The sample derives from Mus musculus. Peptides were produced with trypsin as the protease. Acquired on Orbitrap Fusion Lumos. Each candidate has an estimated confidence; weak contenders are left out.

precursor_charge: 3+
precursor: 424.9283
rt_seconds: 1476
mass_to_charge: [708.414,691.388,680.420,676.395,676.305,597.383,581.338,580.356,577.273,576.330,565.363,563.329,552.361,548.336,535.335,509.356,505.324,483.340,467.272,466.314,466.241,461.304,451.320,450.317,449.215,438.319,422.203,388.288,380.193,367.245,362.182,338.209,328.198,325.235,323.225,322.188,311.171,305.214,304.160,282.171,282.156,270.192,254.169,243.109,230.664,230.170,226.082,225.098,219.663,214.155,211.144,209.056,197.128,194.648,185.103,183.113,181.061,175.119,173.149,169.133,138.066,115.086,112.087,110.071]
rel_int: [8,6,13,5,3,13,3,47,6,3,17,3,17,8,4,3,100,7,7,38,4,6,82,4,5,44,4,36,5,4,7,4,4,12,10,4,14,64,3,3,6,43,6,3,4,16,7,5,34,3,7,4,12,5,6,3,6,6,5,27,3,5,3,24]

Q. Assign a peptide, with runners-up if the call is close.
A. LRPVNQNK[TMTpro] (confidence 0.99)

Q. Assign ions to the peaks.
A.
| m/z | ion |
|---|---|
| 451.320 | y1 |
| 565.363 | y2 |
| 270.192 | b2 |
| 367.245 | b3 |
| 466.314 | b4 |
| 580.356 | b5 |
| 708.414 | b6 |
| 548.336 | y2-NH3 |
| 676.395 | y3-NH3 |
| 175.119 | b3-H2O++ |
| 563.329 | b5-NH3 |
| 282.171 | b5-NH3++ |
| 691.388 | b6-NH3 |
| 438.319 | a4 |
| 552.361 | a5 |
| 680.420 | a6 |
| 311.171 | int PVN |
| 467.272 | int RPVN |
| 112.087 | imm(R-NH3) |
| 305.214 | whole tag |

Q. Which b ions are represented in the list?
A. b2, b3, b4, b5 and b6.

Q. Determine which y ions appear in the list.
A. y1 and y2.

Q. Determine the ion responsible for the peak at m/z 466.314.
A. Peak at m/z 466.314, assigned b4: the first 4 residues (LRPV), charge 1+.

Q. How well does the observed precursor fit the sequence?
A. The m/z calculates to 424.9284, so the error is -0.3 ppm.